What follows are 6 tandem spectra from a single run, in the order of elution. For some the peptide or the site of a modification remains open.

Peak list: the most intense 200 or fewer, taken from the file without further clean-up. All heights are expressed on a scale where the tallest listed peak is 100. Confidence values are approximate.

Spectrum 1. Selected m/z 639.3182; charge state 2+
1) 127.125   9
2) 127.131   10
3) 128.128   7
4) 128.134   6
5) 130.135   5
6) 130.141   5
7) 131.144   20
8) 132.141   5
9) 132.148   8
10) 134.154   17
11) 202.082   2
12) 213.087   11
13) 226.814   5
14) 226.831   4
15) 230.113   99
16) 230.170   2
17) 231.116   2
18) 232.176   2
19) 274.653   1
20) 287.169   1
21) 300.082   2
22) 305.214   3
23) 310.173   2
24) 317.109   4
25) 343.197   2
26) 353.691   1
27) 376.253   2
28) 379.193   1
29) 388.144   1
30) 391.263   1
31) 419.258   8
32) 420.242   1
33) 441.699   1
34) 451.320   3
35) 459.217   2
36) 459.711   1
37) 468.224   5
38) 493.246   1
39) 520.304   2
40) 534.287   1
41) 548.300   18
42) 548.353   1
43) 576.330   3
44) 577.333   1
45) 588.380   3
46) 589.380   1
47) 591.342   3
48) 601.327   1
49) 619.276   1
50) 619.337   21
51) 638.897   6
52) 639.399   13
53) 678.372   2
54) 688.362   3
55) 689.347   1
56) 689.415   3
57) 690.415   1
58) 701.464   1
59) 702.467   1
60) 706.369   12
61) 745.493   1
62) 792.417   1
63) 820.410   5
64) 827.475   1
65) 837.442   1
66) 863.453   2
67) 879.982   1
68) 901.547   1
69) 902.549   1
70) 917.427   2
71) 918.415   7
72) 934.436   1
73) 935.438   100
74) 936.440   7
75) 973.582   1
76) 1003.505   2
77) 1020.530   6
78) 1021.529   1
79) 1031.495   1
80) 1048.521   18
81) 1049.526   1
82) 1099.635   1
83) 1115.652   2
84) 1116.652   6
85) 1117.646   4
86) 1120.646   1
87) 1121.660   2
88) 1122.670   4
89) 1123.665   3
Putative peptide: [TMTpro]-NQ[Deamidated]ASNDLPN, 70%; else [TMTpro]-N[Deamidated]QASNDLPN, 25%
These differ only in where the modification sits.
Annotated peaks, assuming the first: {"127.125": "reporter", "127.131": "reporter", "128.128": "reporter", "128.134": "reporter", "130.135": "reporter", "130.141": "reporter", "131.144": "reporter", "132.141": "reporter", "132.148": "reporter", "134.154": "reporter", "202.082": "SN internal", "213.087": "y2-NH3", "230.113": "y2", "231.116": "y2 13C", "305.214": "intact tag", "317.109": "SND internal", "343.197": "y3", "388.144": "ASND internal", "391.263": "a1", "419.258": "b1", "520.304": "a2", "548.300": "b2", "591.342": "a3", "601.327": "b3-H2O", "619.337": "b3", "678.372": "a4", "688.362": "b4-H2O", "689.347": "b4-NH3", "706.369": "b4", "792.417": "a5", "820.410": "b5", "917.427": "b6-H2O", "918.415": "b6-NH3", "935.438": "b6", "936.440": "b6 13C", "1020.530": "a7", "1021.529": "a7 13C", "1031.495": "b7-NH3", "1048.521": "b7", "1049.526": "b7 13C"}

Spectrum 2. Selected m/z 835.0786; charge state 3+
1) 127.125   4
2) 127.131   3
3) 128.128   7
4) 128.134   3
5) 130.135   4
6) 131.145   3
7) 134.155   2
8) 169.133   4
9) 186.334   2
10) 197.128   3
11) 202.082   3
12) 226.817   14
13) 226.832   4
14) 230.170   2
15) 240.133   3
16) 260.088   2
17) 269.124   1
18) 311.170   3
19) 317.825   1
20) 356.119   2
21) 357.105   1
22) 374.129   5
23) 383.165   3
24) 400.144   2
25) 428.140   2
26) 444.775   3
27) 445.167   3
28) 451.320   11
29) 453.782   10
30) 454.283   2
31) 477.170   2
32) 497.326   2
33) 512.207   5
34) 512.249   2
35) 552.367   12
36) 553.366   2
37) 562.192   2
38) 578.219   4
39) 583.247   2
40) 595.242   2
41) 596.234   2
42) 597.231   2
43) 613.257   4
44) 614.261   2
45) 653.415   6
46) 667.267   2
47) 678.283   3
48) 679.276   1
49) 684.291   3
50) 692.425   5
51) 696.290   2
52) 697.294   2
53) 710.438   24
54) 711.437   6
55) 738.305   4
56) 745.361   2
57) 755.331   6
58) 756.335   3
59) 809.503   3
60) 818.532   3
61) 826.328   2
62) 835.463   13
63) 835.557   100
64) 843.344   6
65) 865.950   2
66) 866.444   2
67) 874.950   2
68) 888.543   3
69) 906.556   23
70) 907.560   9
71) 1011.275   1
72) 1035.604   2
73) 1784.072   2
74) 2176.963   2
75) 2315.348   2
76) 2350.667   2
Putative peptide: NSGDAPAAAPGNNETTEPVGTTK[TMTpro], 99%
Precursor error: -0.8 ppm
Annotated peaks: {"127.125": "reporter", "127.131": "reporter", "128.128": "reporter", "128.134": "reporter", "130.135": "reporter", "131.145": "reporter", "134.155": "reporter", "169.133": "PV-CO internal", "197.128": "PV internal", "202.082": "b2", "240.133": "APA internal", "260.088": "SGD internal", "269.124": "PGN internal", "311.170": "APAA internal", "356.119": "b4-H2O", "357.105": "b4-NH3", "374.129": "b4", "383.165": "PGNN internal", "428.140": "b5-NH3", "444.775": "y6-H2O 2+", "445.167": "b5", "451.320": "y1", "453.782": "y6 2+", "454.283": "y6 2+ 13C", "512.207": "PGNNE internal", "552.367": "y2", "553.366": "y2 13C", "595.242": "b7-H2O", "596.234": "b7-NH3", "613.257": "b7", "614.261": "b7 13C", "653.415": "y3", "667.267": "b8-NH3", "684.291": "b8", "692.425": "y4-H2O", "710.438": "y4", "711.437": "y4 13C", "738.305": "b9-NH3", "755.331": "b9", "756.335": "b9 13C", "809.503": "y5", "865.950": "y14-H2O 2+", "866.444": "y14-H2O 2+ 13C", "874.950": "y14 2+", "888.543": "y6-H2O", "906.556": "y6", "907.560": "y6 13C", "1035.604": "y7"}

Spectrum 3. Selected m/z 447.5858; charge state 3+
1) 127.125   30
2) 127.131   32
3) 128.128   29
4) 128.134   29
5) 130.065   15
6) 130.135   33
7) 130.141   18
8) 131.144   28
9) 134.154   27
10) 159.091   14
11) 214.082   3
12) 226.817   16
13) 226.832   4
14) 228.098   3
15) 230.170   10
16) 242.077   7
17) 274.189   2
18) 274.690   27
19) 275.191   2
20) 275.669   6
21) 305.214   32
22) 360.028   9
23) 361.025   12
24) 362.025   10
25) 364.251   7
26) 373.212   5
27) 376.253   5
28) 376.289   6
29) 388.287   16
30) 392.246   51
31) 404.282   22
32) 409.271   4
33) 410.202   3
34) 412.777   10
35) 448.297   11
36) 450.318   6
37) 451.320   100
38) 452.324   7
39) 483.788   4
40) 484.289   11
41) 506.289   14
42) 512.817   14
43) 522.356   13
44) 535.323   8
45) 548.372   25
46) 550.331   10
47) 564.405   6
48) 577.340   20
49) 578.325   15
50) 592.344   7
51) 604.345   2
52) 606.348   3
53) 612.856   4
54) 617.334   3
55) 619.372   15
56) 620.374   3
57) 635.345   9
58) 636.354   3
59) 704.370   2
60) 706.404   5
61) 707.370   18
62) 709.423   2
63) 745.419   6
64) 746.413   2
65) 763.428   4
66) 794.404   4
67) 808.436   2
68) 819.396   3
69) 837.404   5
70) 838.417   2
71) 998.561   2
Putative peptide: [TMTpro]-SWGSD[Dehydrated]AK[TMTpro], 80%; else [TMTpro]-SWGS[Dehydrated]DAK[TMTpro], 5%
These differ only in where the modification sits.
Annotated peaks, assuming the first: {"127.125": "reporter", "127.131": "reporter", "128.128": "reporter", "128.134": "reporter", "130.135": "reporter", "130.141": "reporter", "131.144": "reporter", "134.154": "reporter", "159.091": "imm W", "242.077": "GSD[Dehydrated] internal", "305.214": "intact tag", "364.251": "a1", "373.212": "y5-H2O 2+", "392.246": "b1", "451.320": "y1", "452.324": "y1 13C", "522.356": "y2", "550.331": "a2", "578.325": "b2", "617.334": "b3-H2O", "619.372": "y3", "620.374": "y3 13C", "635.345": "b3", "636.354": "b3 13C", "704.370": "b4-H2O", "706.404": "y4", "745.419": "y5-H2O", "763.428": "y5", "819.396": "b5"}

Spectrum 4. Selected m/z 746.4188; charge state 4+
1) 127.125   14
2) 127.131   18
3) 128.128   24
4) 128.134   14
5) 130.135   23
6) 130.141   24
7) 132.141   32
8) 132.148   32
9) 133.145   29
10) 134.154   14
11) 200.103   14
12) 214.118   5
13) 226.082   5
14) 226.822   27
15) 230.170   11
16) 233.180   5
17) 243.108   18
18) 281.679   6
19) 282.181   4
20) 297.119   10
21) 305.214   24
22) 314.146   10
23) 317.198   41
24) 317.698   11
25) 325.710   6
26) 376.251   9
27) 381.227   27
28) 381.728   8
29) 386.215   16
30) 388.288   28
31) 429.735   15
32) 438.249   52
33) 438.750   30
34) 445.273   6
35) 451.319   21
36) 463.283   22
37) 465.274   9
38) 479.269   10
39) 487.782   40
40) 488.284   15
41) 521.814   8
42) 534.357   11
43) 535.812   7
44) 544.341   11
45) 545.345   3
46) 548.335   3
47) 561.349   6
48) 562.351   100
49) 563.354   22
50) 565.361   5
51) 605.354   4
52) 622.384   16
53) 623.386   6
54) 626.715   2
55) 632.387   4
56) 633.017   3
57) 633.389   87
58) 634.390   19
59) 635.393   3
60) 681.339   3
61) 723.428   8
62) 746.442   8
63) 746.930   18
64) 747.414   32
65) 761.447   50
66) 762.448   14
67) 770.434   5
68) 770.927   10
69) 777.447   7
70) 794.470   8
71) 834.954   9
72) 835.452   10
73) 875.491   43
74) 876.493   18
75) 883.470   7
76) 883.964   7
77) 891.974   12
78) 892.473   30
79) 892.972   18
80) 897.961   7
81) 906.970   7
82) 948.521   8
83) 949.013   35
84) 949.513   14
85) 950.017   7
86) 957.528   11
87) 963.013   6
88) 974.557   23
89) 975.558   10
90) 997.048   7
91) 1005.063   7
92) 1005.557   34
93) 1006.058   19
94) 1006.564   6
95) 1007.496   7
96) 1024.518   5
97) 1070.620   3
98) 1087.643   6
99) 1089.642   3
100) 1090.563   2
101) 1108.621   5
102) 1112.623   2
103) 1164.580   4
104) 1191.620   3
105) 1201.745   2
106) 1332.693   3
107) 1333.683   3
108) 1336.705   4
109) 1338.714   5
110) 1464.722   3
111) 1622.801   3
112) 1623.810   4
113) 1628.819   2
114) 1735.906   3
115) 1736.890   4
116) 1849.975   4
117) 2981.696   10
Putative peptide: [TMTpro]-ASVAQNVILNET[Dehydrated]K[TMTpro]DDATGNK[TMTpro], 85%; else another sequence or form, 15%
Precursor error: -4.8 ppm
Protein: Major outer membrane protein (Bd0427, Q6MQN4)
Taxon: Bdellovibrio bacteriovorus
Annotated peaks: {"127.125": "reporter", "127.131": "reporter", "128.128": "reporter", "128.134": "reporter", "130.135": "reporter", "130.141": "reporter", "132.141": "reporter", "132.148": "reporter", "133.145": "reporter", "134.154": "reporter", "200.103": "AQ internal", "214.118": "NV internal", "243.108": "QN internal", "305.214": "intact tag", "314.146": "AQN internal", "376.251": "b1", "445.273": "b2-H2O", "451.319": "y1", "463.283": "b2", "534.357": "a3", "544.341": "b3-H2O", "545.345": "b3-H2O 13C", "548.335": "y2-NH3", "562.351": "b3", "563.354": "b3 13C", "565.361": "y2", "605.354": "y3-NH3", "622.384": "y3", "623.386": "y3 13C", "633.389": "b4", "634.390": "b4 13C", "635.393": "b4 13C2", "723.428": "y4", "761.447": "b5", "762.448": "b5 13C", "770.434": "y9 2+", "777.447": "y5-NH3", "794.470": "y5", "834.954": "y10 2+", "835.452": "y10 2+ 13C", "875.491": "b6", "876.493": "b6 13C", "883.470": "y11-NH3 2+", "883.964": "y11-NH3 2+ 13C", "891.974": "y11 2+", "892.473": "y6-NH3", "948.521": "y12 2+", "957.528": "b7-NH3", "974.557": "b7", "975.558": "b7 13C", "1005.063": "y13 2+", "1007.496": "y7-NH3", "1024.518": "y7", "1070.620": "b8-NH3", "1087.643": "b8"}

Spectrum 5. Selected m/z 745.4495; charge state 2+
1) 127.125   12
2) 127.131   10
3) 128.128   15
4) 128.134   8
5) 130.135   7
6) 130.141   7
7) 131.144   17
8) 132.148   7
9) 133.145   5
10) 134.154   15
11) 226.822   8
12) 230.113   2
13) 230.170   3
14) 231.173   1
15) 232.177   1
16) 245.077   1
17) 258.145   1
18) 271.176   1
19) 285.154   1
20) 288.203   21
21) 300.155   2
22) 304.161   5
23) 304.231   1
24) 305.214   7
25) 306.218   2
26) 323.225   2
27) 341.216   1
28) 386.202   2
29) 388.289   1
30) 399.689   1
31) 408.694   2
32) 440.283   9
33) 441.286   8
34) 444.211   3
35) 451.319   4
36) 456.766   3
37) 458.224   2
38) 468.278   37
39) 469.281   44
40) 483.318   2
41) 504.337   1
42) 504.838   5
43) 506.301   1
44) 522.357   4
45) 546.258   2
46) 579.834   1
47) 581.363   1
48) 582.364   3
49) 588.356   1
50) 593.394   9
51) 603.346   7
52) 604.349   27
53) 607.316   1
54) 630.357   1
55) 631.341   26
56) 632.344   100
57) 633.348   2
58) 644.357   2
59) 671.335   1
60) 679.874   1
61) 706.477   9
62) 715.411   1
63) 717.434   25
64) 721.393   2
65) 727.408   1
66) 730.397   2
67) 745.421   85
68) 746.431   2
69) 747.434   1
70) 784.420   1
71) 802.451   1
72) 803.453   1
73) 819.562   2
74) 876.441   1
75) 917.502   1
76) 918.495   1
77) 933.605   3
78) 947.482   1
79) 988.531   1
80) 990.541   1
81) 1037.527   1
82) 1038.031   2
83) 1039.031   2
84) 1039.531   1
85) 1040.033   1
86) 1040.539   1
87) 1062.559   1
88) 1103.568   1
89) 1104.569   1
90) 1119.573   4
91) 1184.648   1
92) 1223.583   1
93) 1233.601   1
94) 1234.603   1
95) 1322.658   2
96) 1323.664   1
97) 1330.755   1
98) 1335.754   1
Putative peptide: LADSGLNIIAAK[TMTpro], 90%
Precursor error: +0.5 ppm
Annotated peaks: {"127.125": "reporter", "127.131": "reporter", "128.128": "reporter", "128.134": "reporter", "130.135": "reporter", "130.141": "reporter", "131.144": "reporter", "132.148": "reporter", "133.145": "reporter", "134.154": "reporter", "300.155": "b3", "305.214": "intact tag", "306.218": "intact tag 13C", "444.211": "b5", "451.319": "y1", "522.357": "y2", "593.394": "y3", "671.335": "b7", "706.477": "y4", "784.420": "b8", "819.562": "y5", "933.605": "y6"}

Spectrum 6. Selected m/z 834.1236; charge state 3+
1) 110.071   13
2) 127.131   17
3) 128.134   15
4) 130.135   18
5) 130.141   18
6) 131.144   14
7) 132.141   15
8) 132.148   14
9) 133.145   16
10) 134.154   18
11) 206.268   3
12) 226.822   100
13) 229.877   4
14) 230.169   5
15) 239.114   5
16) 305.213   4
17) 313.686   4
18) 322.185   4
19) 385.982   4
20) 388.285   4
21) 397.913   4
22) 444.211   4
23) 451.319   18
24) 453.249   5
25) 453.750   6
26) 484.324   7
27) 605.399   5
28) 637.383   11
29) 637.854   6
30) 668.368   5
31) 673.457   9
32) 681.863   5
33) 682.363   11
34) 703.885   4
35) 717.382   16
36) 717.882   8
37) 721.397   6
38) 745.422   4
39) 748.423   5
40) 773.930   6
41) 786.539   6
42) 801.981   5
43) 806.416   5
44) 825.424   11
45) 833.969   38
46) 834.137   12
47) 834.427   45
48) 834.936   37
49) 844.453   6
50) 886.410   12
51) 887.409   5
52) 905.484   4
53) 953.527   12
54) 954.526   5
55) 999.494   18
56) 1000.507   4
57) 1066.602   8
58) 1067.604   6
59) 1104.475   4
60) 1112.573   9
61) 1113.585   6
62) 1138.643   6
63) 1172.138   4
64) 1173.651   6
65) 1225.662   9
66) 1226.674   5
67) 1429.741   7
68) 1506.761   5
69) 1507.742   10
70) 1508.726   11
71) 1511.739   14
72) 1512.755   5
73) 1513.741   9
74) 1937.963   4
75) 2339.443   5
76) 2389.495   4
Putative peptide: [TMTpro]-YSESDLILHAISTQGEK[TMTpro] selected as M+1, 99%
Protein: DNA repair protein RecO (Bd3065, Q6MIT3)
Taxon: Bdellovibrio bacteriovorus
Annotated peaks: {"110.071": "imm H", "127.131": "reporter", "128.134": "reporter", "130.135": "reporter", "130.141": "reporter", "131.144": "reporter", "132.141": "reporter", "132.148": "reporter", "133.145": "reporter", "134.154": "reporter", "305.213": "intact tag", "322.185": "LHA internal", "451.319": "y1", "637.383": "y3", "637.854": "y9 2+", "681.863": "b9 2+", "682.363": "b9 2+ 13C", "717.382": "b10 2+", "717.882": "b10 2+ 13C", "773.930": "b11 2+", "886.410": "b5", "887.409": "b5 13C", "953.527": "y6", "954.526": "y6 13C", "999.494": "b6", "1066.602": "y7", "1067.604": "y7 13C", "1112.573": "b7", "1113.585": "b7 13C", "1225.662": "b8", "1226.674": "b8 13C"}

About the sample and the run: Protease used: trypsin. Source instrument: Orbitrap Fusion Lumos.